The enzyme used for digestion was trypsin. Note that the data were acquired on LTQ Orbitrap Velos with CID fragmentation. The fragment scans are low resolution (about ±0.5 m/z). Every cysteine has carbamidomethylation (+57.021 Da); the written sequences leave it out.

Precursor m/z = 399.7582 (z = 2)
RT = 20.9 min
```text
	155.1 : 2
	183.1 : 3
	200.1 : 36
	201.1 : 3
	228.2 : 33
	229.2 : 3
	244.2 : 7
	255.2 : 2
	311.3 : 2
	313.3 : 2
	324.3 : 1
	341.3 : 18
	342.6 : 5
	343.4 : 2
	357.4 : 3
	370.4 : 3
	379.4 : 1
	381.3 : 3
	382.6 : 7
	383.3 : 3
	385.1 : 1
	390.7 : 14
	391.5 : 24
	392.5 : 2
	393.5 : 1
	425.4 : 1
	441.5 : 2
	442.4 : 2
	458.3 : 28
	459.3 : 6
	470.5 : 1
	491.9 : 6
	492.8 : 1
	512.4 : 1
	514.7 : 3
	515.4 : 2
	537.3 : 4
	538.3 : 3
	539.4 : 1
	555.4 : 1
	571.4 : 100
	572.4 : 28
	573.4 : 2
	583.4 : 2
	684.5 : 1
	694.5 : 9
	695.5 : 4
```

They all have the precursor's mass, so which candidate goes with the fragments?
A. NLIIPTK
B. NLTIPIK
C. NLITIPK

Answer: C
Matched b and y ions stand at 7 for A, 8 for B and 10 for C.

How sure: secure, 99%
Labelled peaks:
200.1 a2
228.2 b2
244.2 y2
341.3 b3
357.4 y3
390.7 prec-H2O++
458.3 y4
459.3 y4 iso1
571.4 y5
572.4 y5 iso1